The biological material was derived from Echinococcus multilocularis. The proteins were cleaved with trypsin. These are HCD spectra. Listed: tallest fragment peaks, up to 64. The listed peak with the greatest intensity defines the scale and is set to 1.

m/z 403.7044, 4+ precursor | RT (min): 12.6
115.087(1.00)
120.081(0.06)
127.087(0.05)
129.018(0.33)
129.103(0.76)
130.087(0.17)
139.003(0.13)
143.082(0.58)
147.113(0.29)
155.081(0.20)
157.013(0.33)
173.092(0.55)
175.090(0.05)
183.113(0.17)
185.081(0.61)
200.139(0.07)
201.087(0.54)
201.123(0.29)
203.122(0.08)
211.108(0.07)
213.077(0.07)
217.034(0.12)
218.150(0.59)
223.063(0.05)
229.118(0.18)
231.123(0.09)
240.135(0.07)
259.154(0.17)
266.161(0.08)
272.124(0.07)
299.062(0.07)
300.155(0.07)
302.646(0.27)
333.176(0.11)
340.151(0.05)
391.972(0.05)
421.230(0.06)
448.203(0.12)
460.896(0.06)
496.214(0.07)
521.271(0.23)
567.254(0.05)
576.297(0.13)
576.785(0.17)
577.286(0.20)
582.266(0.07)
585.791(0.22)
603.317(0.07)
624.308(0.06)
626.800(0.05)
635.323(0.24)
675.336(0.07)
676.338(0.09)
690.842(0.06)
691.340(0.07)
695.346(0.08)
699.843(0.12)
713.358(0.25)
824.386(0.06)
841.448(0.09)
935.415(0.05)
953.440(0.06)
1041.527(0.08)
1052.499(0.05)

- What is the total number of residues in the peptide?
  Residues: 15.

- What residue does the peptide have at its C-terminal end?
  That is lysine (K).

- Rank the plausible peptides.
  AAAEVEAEKHKDDAK
How sure: almost certain

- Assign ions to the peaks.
  a2+ at 115.087 | y1-H2O+ at 129.103 | y1-NH3+ at 130.087 | b2+ at 143.082 | y1+ at 147.113 | int(AE-CO) at 173.092 | y2-H2O+ at 200.139 | int(AE) at 201.087 | y2-NH3+ at 201.123 | int(EV-H2O) at 211.108 | y2+ at 218.150 | int(EV) at 229.118 | int(KH) at 266.161 | int(AAE) at 272.124 | int(AEV) at 300.155 | y3+ at 333.176 | y7++ at 421.230 | y4+ at 448.203 | int(HKDD) at 496.214 | y9++ at 521.271 | y5+ at 576.297 | y10-H2O++ at 576.785 | y10-H2O++ 13C at 577.286 | y10++ at 585.791 | y11++ at 635.323 | y12-H2O++ at 690.842 | y12-NH3++ at 691.340 | y6-H2O+ at 695.346 | y12++ at 699.843 | y6+ at 713.358 | y7+ at 841.448 | y9+ at 1041.527

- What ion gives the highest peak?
  At m/z 115.087 the ion is a2+, which denotes the first 2 residues (AA), charge 1+, minus CO.